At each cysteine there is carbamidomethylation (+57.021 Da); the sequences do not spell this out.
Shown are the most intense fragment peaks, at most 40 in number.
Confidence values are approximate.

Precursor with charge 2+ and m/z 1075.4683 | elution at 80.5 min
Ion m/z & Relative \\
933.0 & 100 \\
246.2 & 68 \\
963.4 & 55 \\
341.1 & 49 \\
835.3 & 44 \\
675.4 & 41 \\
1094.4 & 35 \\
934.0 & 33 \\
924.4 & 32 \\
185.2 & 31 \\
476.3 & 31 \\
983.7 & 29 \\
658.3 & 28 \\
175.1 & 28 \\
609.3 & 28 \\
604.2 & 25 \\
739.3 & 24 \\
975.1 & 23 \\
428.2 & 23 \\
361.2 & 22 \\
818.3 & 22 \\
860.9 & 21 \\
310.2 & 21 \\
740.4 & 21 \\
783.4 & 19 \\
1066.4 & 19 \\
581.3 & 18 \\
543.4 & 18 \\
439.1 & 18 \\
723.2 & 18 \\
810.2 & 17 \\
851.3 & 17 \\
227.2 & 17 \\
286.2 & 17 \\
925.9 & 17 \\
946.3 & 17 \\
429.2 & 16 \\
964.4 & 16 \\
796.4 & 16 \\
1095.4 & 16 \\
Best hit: LATPENMADLMQCAQDDAR (near certain, 99%)
Monoisotopic mass: 2148.9238 Da
Precursor mass error: -0.8 ppm
Matched intensity: 63%
Backbone bonds with an ion: 11 of 18
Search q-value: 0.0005
Order not shown by the fragments: L1-A2, P4-L10
Assignments: 175.1 [y1 +R], 246.2 [y2 +A], 361.2 [y3 +D], 476.3 [y4 +D], 604.2 [y5 +Q], 675.4 [y6 +A], 835.3 [y7 +C], 963.4 [y8 +Q], 1094.4 [y9 +M], 933.0 [y16(2+)], 983.7 [y17(2+) +T], 185.2 [b2 +LA], 286.2 [b3 +T], 658.3 [y6-17], 818.3 [y7-17], 946.3 [y8-17], 609.3 [b6-17], 739.3 [b7-18], 1066.4 [precursor-18(2+)], 964.4 [y8 13C], 1095.4 [y9 13C]

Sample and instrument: Organisms in this study: Rhizobium sp. Leaf68 and Sphingomonas sp. Leaf257. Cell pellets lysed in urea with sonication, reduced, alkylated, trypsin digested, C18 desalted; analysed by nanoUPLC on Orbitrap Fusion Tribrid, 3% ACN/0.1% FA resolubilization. Peptides were generated by digestion with trypsin. Tandem mass spectra were obtained on Orbitrap Fusion by means of HCD fragmentation. Fragment masses are of low resolution, good to about 0.5 m/z.